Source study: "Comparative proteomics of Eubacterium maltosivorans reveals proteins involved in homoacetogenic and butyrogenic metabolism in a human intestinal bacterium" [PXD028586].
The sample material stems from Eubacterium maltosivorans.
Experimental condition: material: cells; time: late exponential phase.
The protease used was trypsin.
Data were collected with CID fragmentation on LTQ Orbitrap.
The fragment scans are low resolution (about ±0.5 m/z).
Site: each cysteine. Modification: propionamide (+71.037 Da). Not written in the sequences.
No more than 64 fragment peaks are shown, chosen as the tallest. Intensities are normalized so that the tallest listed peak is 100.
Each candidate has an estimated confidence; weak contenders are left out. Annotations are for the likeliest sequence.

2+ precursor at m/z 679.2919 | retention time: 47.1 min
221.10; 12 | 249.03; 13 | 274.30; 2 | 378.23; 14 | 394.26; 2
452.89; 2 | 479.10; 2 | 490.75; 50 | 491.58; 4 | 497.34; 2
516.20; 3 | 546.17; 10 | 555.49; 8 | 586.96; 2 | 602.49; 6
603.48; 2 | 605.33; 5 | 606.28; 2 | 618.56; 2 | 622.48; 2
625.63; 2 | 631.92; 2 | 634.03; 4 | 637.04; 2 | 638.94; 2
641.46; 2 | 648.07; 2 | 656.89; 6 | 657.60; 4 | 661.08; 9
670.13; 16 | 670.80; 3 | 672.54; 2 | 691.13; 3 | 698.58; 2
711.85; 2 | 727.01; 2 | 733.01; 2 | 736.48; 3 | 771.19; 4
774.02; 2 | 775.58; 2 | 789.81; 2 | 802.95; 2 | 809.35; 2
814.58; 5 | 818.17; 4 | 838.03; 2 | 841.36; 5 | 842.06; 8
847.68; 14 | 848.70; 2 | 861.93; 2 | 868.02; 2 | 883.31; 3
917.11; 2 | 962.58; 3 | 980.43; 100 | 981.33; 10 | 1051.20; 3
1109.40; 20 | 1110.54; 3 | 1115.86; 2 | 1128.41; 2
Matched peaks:
* 605.33 = y5
* 736.48 = y6
* 883.31 = y7
* 980.43 = y8
* 490.75 = y8²⁺
* 1109.40 = y9
* 555.49 = y9²⁺
* 249.03 = b2
* 378.23 = b3
* 962.58 = y8-H2O
* 546.17 = y9-H2O²⁺
* 221.10 = a2
* 670.13 = p-H2O²⁺
* 606.28 = y5 isotope
* 981.33 = y8 isotope
* 1110.54 = y9 isotope
Peptide: TFEPM[+15.9949]MDSEVR (55%) / TFEPMM[+15.9949]DSEVR (40%)
From protein: Glycerol kinase (glpK, A0A4P9C9B7); Species: Eubacterium maltosivorans